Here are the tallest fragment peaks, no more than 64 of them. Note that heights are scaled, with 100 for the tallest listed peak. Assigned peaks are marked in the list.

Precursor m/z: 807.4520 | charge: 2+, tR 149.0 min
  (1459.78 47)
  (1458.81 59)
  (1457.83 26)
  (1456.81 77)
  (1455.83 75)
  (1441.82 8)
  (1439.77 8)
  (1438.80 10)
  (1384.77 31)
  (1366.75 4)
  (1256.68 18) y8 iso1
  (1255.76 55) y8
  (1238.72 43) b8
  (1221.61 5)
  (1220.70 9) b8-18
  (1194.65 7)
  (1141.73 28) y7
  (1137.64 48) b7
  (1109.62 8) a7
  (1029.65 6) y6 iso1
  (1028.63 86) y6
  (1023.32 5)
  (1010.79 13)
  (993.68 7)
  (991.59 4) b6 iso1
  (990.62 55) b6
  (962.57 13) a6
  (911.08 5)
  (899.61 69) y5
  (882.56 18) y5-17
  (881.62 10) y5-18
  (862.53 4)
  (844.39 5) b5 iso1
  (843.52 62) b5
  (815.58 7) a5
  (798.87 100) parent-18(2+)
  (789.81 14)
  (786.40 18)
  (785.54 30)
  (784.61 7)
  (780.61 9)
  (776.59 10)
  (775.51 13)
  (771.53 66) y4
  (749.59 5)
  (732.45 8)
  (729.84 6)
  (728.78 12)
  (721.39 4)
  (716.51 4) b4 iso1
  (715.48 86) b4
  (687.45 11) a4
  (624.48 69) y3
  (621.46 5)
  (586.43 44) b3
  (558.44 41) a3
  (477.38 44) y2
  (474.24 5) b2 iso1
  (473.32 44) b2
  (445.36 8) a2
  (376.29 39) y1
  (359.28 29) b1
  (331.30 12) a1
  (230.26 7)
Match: [+229.1629]-ENIEQFFTK[+229.1629]
Confidence: confident, 99%
Modifications: a TMT 6/10/11-plex tag on the N-terminus and a TMT 6/10/11-plex tag on K9
Chemical formula: C69[13C]8H118N14[15N]2O21
Monoisotopic mass: 1612.8867 Da
Precursor error: +1.7 ppm
Protein: Leucine-rich repeat protein 1 (LRR1, Q96L50)
Position in protein: 64-72
Taxon: Homo sapiens

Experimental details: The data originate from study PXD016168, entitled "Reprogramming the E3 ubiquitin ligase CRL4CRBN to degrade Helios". Sample source (organism): Homo sapiens. Recorded for this sample: run type: fraction series; strain: Jurkat; material: cells; health: T-cell acute lymphoblastic leukemia cell line; time: 4 hours; tmt channels: vehicle (DMSO) x3, ALV1 1 µM, ALV2 1 µM; fraction: 15. Protein cleavage by trypsin. The mass spectrometer used was Orbitrap Fusion Lumos, with CID as the fragmentation method. Fragment masses are of low resolution, good to about 0.5 m/z.